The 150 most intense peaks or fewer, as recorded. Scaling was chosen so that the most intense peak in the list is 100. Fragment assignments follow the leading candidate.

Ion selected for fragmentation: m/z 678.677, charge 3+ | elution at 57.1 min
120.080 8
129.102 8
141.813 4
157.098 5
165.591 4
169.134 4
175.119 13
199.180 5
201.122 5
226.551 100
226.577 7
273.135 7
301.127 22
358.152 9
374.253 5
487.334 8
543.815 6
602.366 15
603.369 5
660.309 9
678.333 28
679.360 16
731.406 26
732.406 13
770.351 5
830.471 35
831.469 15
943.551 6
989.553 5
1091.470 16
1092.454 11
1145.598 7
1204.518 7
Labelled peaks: y1 = 175.119, y3 = 374.253, y4 = 487.334, y5 = 602.366, y6 = 731.406, y7 = 830.471, y8 = 943.551, y10 = 1145.598, b2 = 301.127, b3 = 358.152, b10 = 1091.470, b7-H2O = 770.351, a2 = 273.135, IS internal = 201.122, y5 iso1 = 603.369, y6 iso1 = 732.406, y7 iso1 = 831.469
Peptide: YHGISETTSDIVEDLKAR
Probability correct: 0.99
Competing matches: nothing close
Modified residues: none
Chemical formula: C87H140N24O32
Intensity explained: 48%
Bonds covered: 10 of 17
Source protein: NAD-binding protein (FOMPIDRAFT_117227, S8FC51)
Position in protein: 322-339
Order not shown by the fragments: Y1-H2, I4-T8, S9-D10, K16-A17

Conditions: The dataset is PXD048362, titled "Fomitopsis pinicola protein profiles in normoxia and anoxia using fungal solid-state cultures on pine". Material from Fomitopsis pinicola was analysed. Digestion was done with trypsin. The spectra were recorded on Orbitrap Exploris 480.